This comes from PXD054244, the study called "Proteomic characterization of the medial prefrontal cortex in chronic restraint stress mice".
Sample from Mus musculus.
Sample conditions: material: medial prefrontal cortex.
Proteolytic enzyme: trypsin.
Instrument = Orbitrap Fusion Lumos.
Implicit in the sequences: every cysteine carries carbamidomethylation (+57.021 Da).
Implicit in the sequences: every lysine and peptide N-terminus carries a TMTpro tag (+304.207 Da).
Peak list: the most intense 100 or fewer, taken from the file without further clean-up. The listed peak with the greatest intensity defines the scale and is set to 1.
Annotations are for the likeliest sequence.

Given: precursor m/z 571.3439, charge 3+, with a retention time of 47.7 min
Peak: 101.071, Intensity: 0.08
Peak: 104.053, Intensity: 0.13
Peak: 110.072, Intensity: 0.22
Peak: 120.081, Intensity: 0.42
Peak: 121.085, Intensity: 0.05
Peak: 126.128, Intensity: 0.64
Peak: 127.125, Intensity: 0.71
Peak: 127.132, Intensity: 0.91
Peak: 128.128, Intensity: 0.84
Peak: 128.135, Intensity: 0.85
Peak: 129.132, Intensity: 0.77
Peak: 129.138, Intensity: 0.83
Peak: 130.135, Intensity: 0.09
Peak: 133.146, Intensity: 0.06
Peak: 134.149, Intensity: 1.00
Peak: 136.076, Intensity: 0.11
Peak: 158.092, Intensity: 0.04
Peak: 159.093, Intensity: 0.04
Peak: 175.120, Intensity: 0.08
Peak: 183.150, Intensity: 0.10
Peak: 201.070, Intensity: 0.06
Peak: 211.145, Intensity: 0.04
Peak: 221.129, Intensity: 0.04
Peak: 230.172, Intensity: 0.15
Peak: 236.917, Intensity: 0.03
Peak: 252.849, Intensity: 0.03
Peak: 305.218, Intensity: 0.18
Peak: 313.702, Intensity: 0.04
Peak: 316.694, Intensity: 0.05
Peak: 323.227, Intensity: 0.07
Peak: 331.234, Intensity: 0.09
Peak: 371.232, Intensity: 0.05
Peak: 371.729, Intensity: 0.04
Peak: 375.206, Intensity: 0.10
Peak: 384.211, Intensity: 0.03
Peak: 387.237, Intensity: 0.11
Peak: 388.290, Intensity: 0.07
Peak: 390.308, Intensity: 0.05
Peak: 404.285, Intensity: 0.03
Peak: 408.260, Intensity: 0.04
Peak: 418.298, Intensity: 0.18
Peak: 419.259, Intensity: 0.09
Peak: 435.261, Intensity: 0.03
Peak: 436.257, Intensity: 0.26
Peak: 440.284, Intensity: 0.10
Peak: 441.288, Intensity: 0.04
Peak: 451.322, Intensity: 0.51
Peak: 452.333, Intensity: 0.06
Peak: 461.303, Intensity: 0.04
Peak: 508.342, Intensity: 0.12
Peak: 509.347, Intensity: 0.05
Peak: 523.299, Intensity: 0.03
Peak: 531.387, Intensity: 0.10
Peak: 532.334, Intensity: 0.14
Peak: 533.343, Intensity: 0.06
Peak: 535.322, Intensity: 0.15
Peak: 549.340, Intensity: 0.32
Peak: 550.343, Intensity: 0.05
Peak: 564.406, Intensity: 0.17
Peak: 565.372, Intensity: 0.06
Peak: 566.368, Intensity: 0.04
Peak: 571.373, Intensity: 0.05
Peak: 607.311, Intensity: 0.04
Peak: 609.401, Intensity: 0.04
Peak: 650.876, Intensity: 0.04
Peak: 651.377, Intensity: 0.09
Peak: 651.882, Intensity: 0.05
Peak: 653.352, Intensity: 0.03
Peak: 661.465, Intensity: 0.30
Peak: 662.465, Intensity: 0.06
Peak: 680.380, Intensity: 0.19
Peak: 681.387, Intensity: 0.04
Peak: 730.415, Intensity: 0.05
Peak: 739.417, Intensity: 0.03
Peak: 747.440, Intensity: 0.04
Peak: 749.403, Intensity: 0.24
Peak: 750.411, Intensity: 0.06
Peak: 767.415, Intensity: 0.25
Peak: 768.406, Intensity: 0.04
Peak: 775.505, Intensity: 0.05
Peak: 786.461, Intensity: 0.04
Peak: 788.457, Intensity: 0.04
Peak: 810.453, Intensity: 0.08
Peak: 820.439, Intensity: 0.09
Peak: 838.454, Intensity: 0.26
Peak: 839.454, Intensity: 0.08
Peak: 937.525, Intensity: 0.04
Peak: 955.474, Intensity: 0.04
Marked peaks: y1 +K (451.32) | y2 +L (564.41) | y3 +P (661.47) | y3++ (331.23) | y4 +N (775.51) | b1 +M (436.26) | b2 +L (549.34) | b3 +M (680.38) | b4 +S (767.42) | b5 +A (838.45) | b6 +V (937.53) | b4-H2O (749.40) | b5-H2O (820.44) | a1 (408.26) | a4 (739.42) | a5 (810.45) | int. PL-CO (183.15) | int. PL (211.15) | imm. M (104.05) | intact tag (305.22) | tag reporter (126.13) | tag reporter (127.13) | tag reporter (127.13) | tag reporter (128.13) | tag reporter (128.14) | tag reporter (129.13) | tag reporter (129.14) | tag reporter (130.14) | tag reporter (133.15) | tag reporter (134.15) | b2 13C (550.34) | y3 13C (662.47) | b3 13C (681.39) | b4-H2O 13C (750.41) | b5 13C (839.45)
Proposed peptide: MLMSAVNPLK
Probability: 99%
Modified residues: only the fixed ones | Calculated monoisotopic mass: 1711.0022 Da | Intensity explained: 73% | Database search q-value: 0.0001 | Protein match: WASH complex subunit 5 (Washc5, Q8C2E7) | Location: 911-920 | Taxon: Mus musculus